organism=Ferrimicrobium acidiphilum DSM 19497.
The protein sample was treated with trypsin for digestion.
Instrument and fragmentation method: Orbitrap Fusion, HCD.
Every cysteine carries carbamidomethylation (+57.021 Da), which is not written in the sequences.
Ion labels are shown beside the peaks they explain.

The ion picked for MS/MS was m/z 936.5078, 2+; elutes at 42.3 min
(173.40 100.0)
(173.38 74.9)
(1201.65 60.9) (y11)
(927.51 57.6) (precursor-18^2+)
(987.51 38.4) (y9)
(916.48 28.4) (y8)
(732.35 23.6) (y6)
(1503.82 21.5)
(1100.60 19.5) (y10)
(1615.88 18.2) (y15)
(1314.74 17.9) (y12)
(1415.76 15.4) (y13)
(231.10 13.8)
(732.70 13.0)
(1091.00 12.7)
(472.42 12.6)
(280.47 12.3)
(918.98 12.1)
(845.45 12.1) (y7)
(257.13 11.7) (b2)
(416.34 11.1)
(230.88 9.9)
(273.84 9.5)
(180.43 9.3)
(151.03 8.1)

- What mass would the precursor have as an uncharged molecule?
  M = (m/z − 1.00728) × 2 = 1871.001 Da.

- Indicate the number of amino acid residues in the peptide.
  Peptide length = 17 residues.

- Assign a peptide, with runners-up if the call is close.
  QQLSTITLAAIAEEDLR [confident, 99%]

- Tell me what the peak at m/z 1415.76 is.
  That's y13 at m/z 1415.76, in other words the last 13 residues (TITLAAIAEEDLR), charge 1+.

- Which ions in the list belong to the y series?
  y6, y7, y8, y9, y10, y11, y12, y13 and y15.

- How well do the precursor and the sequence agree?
  Calculated m/z 936.5073 implies an error of +0.6 ppm.